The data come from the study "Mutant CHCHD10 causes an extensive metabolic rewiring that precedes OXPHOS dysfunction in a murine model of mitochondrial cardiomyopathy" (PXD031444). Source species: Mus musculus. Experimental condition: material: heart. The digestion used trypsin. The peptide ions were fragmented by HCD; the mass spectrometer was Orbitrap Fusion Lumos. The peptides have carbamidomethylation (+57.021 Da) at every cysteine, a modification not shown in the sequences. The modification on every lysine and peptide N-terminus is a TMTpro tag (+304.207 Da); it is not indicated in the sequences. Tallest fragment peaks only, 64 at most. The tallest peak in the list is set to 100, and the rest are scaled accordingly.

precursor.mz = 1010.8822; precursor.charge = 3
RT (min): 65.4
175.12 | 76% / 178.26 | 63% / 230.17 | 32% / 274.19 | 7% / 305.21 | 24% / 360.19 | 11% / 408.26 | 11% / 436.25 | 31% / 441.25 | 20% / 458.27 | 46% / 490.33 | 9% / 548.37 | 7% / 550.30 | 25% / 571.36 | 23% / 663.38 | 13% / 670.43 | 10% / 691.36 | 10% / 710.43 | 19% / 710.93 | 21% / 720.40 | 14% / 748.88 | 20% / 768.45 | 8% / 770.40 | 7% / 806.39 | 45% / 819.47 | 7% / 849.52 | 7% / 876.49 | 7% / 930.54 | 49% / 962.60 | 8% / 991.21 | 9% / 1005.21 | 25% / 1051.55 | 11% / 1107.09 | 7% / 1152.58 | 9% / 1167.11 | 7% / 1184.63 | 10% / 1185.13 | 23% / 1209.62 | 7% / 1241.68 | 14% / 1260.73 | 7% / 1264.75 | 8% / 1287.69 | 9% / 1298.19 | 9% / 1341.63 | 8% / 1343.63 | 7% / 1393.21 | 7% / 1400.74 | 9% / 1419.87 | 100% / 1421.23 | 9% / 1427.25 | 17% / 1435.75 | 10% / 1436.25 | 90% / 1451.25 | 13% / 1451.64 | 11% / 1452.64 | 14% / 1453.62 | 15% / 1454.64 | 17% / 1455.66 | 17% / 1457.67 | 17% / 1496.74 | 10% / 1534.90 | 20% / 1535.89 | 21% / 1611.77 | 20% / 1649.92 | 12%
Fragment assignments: {"175.12": "y1", "274.19": "y2", "458.27": "y4", "571.36": "y5", "670.43": "y6", "930.54": "y8", "1419.87": "y10", "710.43": "y10(2+)", "1534.90": "y11", "1649.92": "y12", "1184.63": "y19(2+)", "1298.19": "y21(2+)", "436.25": "b1", "550.30": "b2", "663.38": "b3", "720.40": "b4", "819.47": "b5", "876.49": "b6", "691.36": "b10(2+)", "1496.74": "b11", "748.88": "b11(2+)", "1611.77": "b12", "806.39": "b12(2+)", "441.25": "y4-NH3", "408.26": "a1", "1005.21": "precursor-NH3(3+)", "360.19": "int. PYV", "490.33": "int. GK", "305.21": "cleaved tag", "710.93": "y10(2+) iso1", "1185.13": "y19(2+) iso1", "1535.89": "y11 iso1"}
Proposed sequence: MNLGVGAYRDDN(deam)GKPYVLPSVR - very high
Modifications: deamidation on N12 | Chemical formula: C122[13C]14H218N32[15N]4O39S | Explained intensity: 61% | Bond coverage: 15 of 21 | Protein match: Aspartate aminotransferase, mitochondrial (Got2, P05202) | Location: 60-81 | Organism: Mus musculus